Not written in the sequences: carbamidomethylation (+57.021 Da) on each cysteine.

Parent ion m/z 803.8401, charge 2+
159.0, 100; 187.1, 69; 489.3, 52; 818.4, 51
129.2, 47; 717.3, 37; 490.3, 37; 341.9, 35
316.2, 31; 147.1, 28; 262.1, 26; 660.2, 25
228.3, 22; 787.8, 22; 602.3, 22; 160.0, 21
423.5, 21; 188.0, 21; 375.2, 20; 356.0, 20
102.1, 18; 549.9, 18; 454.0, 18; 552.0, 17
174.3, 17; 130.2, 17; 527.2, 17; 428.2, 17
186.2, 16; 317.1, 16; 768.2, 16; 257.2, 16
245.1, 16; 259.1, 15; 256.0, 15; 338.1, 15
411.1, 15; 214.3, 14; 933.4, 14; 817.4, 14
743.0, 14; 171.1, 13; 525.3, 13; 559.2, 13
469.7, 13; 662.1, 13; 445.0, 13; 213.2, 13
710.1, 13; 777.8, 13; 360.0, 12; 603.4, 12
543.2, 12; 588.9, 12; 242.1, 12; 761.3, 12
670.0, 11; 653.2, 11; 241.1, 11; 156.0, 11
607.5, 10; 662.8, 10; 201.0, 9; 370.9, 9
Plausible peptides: {"DAEEDDDTGGINLDK": "very strong, 99%"}
Monoisotopic mass: 1605.6642 Da
Precursor mass error: +0.9 ppm
Residues whose order the peaks leave open: D1-A2, T8-G10
Assignments:
y1-H2O	129.2
y1	147.1
a2	159.0
b2	187.1
y2-NH3	245.1
y2	262.1
b3	316.2
y3	375.2
b4	445.0
y4	489.3
y5	602.3
y8	817.4

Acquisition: Protein cleavage by trypsin. The data come from Orbitrap Fusion Lumos. Expect fragment mass errors of up to 0.5 m/z.